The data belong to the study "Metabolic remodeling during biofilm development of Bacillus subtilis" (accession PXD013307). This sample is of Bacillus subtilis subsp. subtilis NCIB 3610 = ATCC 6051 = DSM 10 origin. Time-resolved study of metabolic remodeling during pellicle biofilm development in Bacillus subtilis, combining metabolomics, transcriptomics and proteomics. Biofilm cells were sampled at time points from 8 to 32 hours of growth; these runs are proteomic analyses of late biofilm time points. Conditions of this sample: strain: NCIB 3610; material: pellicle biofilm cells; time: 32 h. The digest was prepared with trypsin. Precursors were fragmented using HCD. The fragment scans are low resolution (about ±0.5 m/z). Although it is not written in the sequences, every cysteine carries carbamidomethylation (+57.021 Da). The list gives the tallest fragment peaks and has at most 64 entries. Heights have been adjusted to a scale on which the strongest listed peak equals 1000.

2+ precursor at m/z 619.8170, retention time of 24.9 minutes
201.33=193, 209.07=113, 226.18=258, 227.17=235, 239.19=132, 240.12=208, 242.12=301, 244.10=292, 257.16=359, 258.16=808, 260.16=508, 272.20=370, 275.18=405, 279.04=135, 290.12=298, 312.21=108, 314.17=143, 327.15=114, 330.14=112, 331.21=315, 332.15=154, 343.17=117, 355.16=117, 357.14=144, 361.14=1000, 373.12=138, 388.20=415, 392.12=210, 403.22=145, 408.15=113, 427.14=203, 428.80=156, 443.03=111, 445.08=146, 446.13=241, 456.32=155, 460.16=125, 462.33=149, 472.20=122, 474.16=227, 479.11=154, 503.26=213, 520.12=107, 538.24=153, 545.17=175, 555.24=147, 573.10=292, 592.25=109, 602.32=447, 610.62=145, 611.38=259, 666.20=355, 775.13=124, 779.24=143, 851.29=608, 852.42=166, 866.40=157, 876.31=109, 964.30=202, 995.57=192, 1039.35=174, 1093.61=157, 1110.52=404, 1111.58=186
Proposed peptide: KDESIYDIQK
Confidence in the match: 0.99
Not ruled out: n/a
Mods: none
Molecular formula: C54H87N13O20
Precursor mass error: +0.3 ppm
Intensity explained: 32%
Protein: Uncharacterized protein YjqA (yjqA, O34593)
Residues: 109-118
Species: Bacillus subtilis
Observed mass: 1237.619 Da
Assigned peaks: 226.18 -> b2-H2O, 244.10 -> b2, 257.16 -> y2-H2O, 275.18 -> y2, 355.16 -> b3-H2O, 373.12 -> b3, 388.20 -> y3, 460.16 -> b4, 503.26 -> y4, 555.24 -> b5-H2O, 666.20 -> y5, 851.29 -> b7, 852.42 -> b7 isotope, 866.40 -> y7, 964.30 -> b8, 995.57 -> y8, 1110.52 -> y9, 1111.58 -> y9 isotope